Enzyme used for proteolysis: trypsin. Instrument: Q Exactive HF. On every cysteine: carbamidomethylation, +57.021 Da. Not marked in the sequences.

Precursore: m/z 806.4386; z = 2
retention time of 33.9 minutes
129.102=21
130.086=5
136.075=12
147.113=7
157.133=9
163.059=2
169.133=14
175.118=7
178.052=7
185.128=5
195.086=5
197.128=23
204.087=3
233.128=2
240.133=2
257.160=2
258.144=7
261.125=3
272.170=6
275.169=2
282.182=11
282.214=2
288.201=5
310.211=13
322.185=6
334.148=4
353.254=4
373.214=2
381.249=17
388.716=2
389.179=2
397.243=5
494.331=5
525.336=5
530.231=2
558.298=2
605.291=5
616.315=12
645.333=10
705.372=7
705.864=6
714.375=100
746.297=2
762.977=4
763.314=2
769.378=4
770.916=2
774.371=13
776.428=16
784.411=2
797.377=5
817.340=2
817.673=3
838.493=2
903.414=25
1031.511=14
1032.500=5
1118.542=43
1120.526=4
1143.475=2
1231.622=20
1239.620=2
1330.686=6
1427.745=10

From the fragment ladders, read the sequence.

The neutral mass calculated from the precursor m/z 806.4386 and charge 2+ is 1610.863 Da.

y ions: C-terminus first, starting mass water plus a proton (19.018):
y1 175.118: +156.100 = R
y2 272.170: +97.052 = P
y3 373.214: +101.044 = T
y5 558.298: +185.084 = a gap, perhaps A + N, or G + Q
y6 645.333: +87.035 = S
y7 774.371: +129.038 = E
y8 903.414: +129.043 = E
y9 1031.511: +128.097 = K
y10 1118.542: +87.031 = S
y11 1231.622: +113.080 = L/I
y12 1330.686: +99.064 = V
y13 1427.745: +97.059 = P
Gap between the last y ion and the whole peptide (MH+): 184.12 = a gap, perhaps A + L/I

The b series goes from the N-terminus, and its starting value is a proton (1.007):
b2 185.128: +184.121 = a gap, perhaps A + L/I
b3 282.182: +97.054 = P
b4 381.249: +99.067 = V
b5 494.331: +113.082 = L/I
b 838.493: +344.162 = residues left unassigned

That gives [184.121]PVLSKEES[185.084]TPR; these steps do not settle the rest. L = Leu or Ile.

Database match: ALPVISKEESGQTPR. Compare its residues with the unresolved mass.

Gap 184.121 -> AL (184.121)
Gap 185.084 -> GQ (185.080)
The peptide's calculated mass is 1610.863 Da.

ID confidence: 0.99
Annotation: {"157.13": "a2", "169.13": "internal PV-CO", "175.12": "y1", "185.13": "b2", "197.13": "internal PV", "240.13": "internal KE-H2O", "258.14": "internal KE", "272.17": "y2", "282.18": "b3", "310.21": "internal LPV", "353.25": "a4", "373.21": "y3", "381.25": "b4", "397.24": "internal PVIS", "494.33": "b5", "525.34": "internal PVISK", "558.30": "y5", "616.32": "y11^2", "645.33": "y6", "705.37": "y13-H2O^2", "705.86": "y13-NH3^2", "714.38": "y13^2", "770.92": "y14^2", "774.37": "y7", "838.49": "b8", "903.41": "y8", "1031.51": "y9", "1118.54": "y10", "1231.62": "y11", "1330.69": "y12", "1427.75": "y13"}